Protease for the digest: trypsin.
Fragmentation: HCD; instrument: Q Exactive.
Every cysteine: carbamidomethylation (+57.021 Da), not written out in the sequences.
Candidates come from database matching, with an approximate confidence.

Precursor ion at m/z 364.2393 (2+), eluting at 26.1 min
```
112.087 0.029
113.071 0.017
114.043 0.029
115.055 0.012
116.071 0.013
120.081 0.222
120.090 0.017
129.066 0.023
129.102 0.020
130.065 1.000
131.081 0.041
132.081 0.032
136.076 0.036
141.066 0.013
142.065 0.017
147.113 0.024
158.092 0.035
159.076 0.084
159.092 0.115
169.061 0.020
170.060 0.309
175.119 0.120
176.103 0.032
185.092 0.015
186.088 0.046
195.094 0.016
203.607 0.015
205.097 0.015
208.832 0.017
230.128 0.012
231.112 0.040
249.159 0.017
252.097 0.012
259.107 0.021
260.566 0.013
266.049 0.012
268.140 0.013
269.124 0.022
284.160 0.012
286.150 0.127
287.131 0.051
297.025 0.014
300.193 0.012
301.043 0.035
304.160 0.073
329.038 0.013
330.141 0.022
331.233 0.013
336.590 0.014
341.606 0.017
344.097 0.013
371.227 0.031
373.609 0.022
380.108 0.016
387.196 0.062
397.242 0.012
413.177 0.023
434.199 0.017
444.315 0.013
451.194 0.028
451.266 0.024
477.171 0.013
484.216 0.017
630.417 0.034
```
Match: PSVLAIK
P(correct): 55%
Lower-ranked matches: another sequence or form (confidence 45%)
Fragment matches: y6 (630.417), y1 (147.113), y1-H2O (129.102), b2 (185.092), y3 (331.233), y4 (444.315), b3 (284.160), b4 (397.242)